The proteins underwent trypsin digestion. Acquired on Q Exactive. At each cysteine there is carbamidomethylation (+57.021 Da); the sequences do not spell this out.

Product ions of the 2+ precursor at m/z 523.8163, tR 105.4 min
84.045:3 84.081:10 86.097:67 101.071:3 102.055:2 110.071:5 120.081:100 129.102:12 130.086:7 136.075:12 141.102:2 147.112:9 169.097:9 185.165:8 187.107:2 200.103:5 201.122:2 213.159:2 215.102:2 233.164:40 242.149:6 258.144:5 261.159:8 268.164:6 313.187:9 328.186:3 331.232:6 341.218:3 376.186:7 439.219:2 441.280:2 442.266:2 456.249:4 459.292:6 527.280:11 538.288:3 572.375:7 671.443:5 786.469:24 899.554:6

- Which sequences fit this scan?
  FLDVIQAIK - 99%

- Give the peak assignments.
  - imm Q-NH3, 84.05
- imm K-NH3, 84.08
- imm L/I, 86.10
- imm Q, 101.07
- imm F, 120.08
- y1-H2O, 129.10
- y1-NH3, 130.09
- y1, 147.11
- int VI-CO, 185.17
- int DV-CO, 187.11
- int QA, 200.10
- int VI, 213.16
- int DV, 215.10
- a2, 233.16
- int IQ, 242.15
- b2, 261.16
- int IQA, 313.19
- int LDV, 328.19
- y3, 331.23
- int VIQ, 341.22
- b3, 376.19
- y8-H2O 2+, 441.28
- y4-NH3, 442.27
- y4, 459.29
- y5, 572.38
- y6, 671.44
- y7, 786.47
- y8, 899.55

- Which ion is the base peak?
  Ion: imm F. m/z: 120.081. Corresponds to the immonium ion of phenylalanine.

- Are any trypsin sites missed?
  Zero.

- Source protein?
  Phosphoinositide phospholipase C (MEDL_50967, A0A8S3U4V6), residues 354 to 362.

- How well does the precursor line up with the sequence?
  Calculated m/z 523.8159 implies an error of +0.8 ppm.